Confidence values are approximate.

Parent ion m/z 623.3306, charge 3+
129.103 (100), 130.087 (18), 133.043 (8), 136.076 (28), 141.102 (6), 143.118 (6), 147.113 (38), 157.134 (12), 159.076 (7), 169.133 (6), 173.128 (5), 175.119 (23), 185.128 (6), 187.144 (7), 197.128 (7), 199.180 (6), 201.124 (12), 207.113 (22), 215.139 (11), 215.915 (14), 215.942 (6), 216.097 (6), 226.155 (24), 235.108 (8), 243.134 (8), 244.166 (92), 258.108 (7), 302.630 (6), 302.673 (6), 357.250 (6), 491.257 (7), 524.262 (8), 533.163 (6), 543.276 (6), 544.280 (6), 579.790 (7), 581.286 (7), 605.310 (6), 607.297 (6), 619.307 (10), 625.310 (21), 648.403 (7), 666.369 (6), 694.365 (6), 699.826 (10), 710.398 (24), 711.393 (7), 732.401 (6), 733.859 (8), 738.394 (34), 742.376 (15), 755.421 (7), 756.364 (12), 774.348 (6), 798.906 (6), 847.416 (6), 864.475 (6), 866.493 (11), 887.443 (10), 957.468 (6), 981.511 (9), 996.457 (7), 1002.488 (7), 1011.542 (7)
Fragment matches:
147.113: y1
244.166: y2
357.250: y3
1002.488: y8
524.262: b4
625.310: b5
738.394: b6
866.493: b7
981.511: b8
491.257: b8^2
699.826: b11^2
756.364: b12^2
129.103: y1-H2O
130.087: y1-NH3
226.155: y2-H2O
607.297: b5-H2O
710.398: a6
187.144: internal-TI-CO
197.128: internal-TI-H2O
215.139: internal-TI
243.134: internal-EL
258.108: internal-QE
533.163: internal-DC[+57.0215]QE
133.043: C(cam) immonium
136.076: Y immonium
Interpretation: FRGYTIKDC[+57.0215]QELLPK (99%)
PTMs: carbamidomethylation on C9 | Molecular formula: C84H134N22O24S | Calculated monoisotopic mass: 1866.9662 Da | Precursor mass error: +2.0 ppm | Bond coverage: 9 of 14 | Source protein: Citrate synthase (EmuJ_001028500, A0A068YK77) | Position in protein: 94-108 | Organism: Echinococcus multilocularis

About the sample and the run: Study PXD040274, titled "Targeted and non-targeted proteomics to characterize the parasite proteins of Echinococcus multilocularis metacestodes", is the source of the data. The sample was obtained from Echinococcus multilocularis. Sample details: material: metacestode vesicle tissue; method: nanoLC C18, Q Exactive, data-dependent label-free. Cleavage enzyme: trypsin. Peptide fragmentation: HCD.